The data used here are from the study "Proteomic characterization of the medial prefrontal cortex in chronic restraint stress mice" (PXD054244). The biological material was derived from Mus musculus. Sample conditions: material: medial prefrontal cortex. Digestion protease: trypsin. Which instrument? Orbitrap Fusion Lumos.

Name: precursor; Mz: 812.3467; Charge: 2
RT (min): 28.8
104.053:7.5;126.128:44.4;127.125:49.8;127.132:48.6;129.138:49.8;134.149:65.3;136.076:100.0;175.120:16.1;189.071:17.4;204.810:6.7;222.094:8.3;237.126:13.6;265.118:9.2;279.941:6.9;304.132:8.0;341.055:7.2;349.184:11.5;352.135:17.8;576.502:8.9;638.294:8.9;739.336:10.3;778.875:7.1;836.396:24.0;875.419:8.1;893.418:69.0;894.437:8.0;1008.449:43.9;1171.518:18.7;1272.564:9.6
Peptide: MGYTYN(deam)GPTSAMSSR
Chance of being right: 99%
Modified residues: deamidation on N6; Chemical formula: C67H102N18O25S2; Precursor mass error: +5.1 ppm; Cleavages seen: 10 of 14; Protein: Claudin-10 (Cldn10, Q9Z0S6); Organism: Mus musculus; Neutral mass: 1622.679 Da; Residues the ladder does not order: M1-G2, S10-M12
Peak identities:
imm(M) 104.05
imm(Y) 136.08
y1 175.12
b2 189.07
internal YT-CO 237.13
internal YT 265.12
y3 349.18
b3 352.14
y6 638.29
y7 739.34
y8 836.40
y9-H2O 875.42
y9 893.42
y10 1008.45
y11 1171.52
y12 1272.56